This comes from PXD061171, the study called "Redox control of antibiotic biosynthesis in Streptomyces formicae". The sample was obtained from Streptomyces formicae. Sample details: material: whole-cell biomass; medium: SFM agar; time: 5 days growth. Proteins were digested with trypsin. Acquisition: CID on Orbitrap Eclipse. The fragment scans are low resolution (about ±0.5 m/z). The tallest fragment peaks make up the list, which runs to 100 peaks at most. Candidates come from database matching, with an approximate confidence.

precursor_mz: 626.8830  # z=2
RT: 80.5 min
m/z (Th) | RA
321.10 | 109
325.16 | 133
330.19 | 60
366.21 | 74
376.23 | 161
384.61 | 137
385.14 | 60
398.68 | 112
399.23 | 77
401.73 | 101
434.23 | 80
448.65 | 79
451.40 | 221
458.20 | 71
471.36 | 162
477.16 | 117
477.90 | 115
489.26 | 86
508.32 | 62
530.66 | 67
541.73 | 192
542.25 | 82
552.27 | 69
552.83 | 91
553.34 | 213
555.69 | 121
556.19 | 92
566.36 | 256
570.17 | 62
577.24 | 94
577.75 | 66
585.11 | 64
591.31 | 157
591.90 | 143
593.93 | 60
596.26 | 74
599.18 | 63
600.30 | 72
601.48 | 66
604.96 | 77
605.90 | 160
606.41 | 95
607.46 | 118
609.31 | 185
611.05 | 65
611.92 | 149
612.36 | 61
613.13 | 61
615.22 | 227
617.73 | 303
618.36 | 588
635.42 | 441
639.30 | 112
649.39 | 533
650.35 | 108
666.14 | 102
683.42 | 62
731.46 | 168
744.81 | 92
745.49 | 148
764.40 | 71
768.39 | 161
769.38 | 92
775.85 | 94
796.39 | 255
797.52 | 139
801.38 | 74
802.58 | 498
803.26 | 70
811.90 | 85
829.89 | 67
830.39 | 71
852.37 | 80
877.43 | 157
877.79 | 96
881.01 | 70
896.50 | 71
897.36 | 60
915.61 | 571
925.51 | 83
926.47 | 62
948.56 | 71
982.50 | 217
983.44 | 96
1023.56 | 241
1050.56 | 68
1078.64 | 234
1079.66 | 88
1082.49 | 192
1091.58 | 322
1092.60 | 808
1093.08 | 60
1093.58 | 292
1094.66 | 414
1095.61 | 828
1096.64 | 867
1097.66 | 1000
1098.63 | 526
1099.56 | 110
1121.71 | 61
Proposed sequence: [TMTpro]-ALELALYR
Estimated probability: 99%
Mods: a TMTpro tag on the N-terminus; Formula: C52[13C]7H98N12[15N]2O15; Matched intensity: 19%; Backbone bonds with an ion: 7 of 7; Source protein: DUF2236 protein (KY5_0544c, A0A291Q1U3); Location: 39-46; Protein's organism: Streptomyces formicae; Precursor neutral mass: 1251.751 Da; Order taken from the database: none
Marked peaks: b6 (915.61), b5 (802.58), y5 (635.42), precursor-18(2+) (617.73), b7 (1078.64), y3 (451.40), b4 (731.46), b2-18 (471.36), b1 (376.23), y7 (877.43), b7 iso1 (1079.66), b2 (489.26), y3-17 (434.23), b3-18 (600.30), y6 (764.40)